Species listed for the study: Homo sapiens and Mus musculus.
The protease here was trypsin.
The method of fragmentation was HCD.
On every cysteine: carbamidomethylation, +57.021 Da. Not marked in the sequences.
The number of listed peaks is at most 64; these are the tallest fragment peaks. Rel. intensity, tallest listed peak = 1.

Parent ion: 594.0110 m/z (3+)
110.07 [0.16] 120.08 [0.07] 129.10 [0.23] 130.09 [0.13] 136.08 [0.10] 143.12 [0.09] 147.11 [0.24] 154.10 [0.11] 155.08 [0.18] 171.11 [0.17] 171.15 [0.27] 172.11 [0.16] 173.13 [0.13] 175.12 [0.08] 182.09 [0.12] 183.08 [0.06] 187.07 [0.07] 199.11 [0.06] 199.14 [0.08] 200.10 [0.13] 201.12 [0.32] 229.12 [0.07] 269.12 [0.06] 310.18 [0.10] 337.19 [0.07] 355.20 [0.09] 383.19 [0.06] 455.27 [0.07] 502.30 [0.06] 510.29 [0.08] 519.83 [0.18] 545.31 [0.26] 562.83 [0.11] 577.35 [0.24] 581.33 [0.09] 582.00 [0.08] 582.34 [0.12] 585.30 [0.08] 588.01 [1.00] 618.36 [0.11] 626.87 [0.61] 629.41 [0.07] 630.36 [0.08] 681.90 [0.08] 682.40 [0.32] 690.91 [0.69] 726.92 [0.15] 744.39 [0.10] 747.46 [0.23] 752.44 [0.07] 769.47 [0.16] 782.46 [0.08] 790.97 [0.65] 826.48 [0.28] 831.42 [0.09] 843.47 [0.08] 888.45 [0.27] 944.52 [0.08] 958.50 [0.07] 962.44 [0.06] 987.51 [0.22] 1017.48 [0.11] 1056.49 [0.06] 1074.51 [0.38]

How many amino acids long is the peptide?
Its length is 15 residues.

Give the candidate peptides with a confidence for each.
QASLQVDRLPQQIRK
How sure: very strong, 99%

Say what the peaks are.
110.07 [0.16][unknown] 120.08 [0.07][unknown] 129.10 [0.23][y1-H2O] 130.09 [0.13][y1-NH3] 136.08 [0.10][unknown] 143.12 [0.09][unknown] 147.11 [0.24][y1] 154.10 [0.11][unknown] 155.08 [0.18][unknown] 171.11 [0.17][unknown] 171.15 [0.27][unknown] 172.11 [0.16][a2] 173.13 [0.13][int. SL-CO] 175.12 [0.08][unknown] 182.09 [0.12][b2-H2O] 183.08 [0.06][b2-NH3] 187.07 [0.07][unknown] 199.11 [0.06][unknown] 199.14 [0.08][unknown] 200.10 [0.13][b2] 201.12 [0.32][int. SL] 229.12 [0.07][unknown] 269.12 [0.06][b3-H2O] 310.18 [0.10][unknown] 337.19 [0.07][unknown] 355.20 [0.09][unknown] 383.19 [0.06][b4-NH3] 455.27 [0.07][unknown] 502.30 [0.06][unknown] 510.29 [0.08][unknown] 519.83 [0.18][y8^2] 545.31 [0.26][unknown] 562.83 [0.11][unknown] 577.35 [0.24][y9^2] 581.33 [0.09][unknown] 582.00 [0.08][unknown] 582.34 [0.12][unknown] 585.30 [0.08][unknown] 588.01 [1.00][parent-H2O^3] 618.36 [0.11][y10-NH3^2] 626.87 [0.61][y10^2] 629.41 [0.07][unknown] 630.36 [0.08][unknown] 681.90 [0.08][y11-H2O^2] 682.40 [0.32][y11-NH3^2] 690.91 [0.69][y11^2] 726.92 [0.15][unknown] 744.39 [0.10][unknown] 747.46 [0.23][y12^2] 752.44 [0.07][y6-NH3] 769.47 [0.16][y6] 782.46 [0.08][y13-NH3^2] 790.97 [0.65][y13^2] 826.48 [0.28][y14^2] 831.42 [0.09][unknown] 843.47 [0.08][unknown] 888.45 [0.27][unknown] 944.52 [0.08][unknown] 958.50 [0.07][unknown] 962.44 [0.06][unknown] 987.51 [0.22][unknown] 1017.48 [0.11][unknown] 1056.49 [0.06][unknown] 1074.51 [0.38][unknown]

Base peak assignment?
The ion parent-H2O^3 gives the peak at m/z 588.01; it corresponds to the whole peptide after loss of water.

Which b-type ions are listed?
b2.